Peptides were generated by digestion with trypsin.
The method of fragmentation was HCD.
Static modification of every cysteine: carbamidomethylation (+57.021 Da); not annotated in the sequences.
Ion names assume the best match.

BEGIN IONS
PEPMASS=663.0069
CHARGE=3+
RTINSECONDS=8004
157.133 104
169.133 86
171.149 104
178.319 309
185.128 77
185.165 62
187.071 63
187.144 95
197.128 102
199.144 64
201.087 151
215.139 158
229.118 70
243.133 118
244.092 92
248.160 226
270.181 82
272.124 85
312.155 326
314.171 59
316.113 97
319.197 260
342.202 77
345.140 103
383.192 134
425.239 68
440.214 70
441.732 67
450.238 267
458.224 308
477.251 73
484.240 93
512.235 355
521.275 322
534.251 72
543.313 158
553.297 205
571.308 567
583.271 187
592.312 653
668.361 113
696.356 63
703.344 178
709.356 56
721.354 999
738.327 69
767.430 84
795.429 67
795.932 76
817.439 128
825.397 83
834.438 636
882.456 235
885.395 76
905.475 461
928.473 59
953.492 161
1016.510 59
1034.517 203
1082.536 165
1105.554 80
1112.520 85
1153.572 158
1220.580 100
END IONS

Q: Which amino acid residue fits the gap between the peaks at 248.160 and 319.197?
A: That is a gap of 71.037, so it matches alanine (A) (residue mass 71.037).

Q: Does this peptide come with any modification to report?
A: No modification to report.

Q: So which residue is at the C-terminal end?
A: K, that is, lysine.

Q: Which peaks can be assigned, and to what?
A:
- 721.354: y_7
- 592.312: y_6
- 834.438: y_8
- 571.308: b_5
- 905.475: y_9
- 512.235: int. PVDAE
- 312.155: int. PVD
- 521.275: y_5
- 458.224: b_4
- 450.238: y_4
- 319.197: y_3
- 882.456: b_8
- 248.160: y_2
- 553.297: b_5-H2O
- 1034.517: y_10
- 583.271: int. PVDAEA
- 703.344: y_7-H2O
- 1082.536: b_10
- 953.492: b_9
- 215.139: b_2
- 543.313: a_5
- 1153.572: b_11
- 201.087: int. AE
- 383.192: int. PVDA
- 243.133: int. LE
- 668.361: b_6
- 157.133: int. AL-CO
- 345.140: int. TQD
- 197.128: b_2-H2O
- 1220.580: y_12
- 316.113: int. DAE
- 187.144: a_2
- 244.092: int. QD
- 272.124: int. AEA
- 767.430: b_7
- 1105.554: y_11
- 185.128: int. AL
- 440.214: b_4-H2O
- 229.118: int. DL
- 425.239: int. DLPV
- 187.071: int. DA
- 314.171: int. EAL
- 1016.510: y_10-H2O

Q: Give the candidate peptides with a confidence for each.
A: LTQDLPVDAEALEAAMATK
Est. probability: 99%

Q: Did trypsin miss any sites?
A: There are none.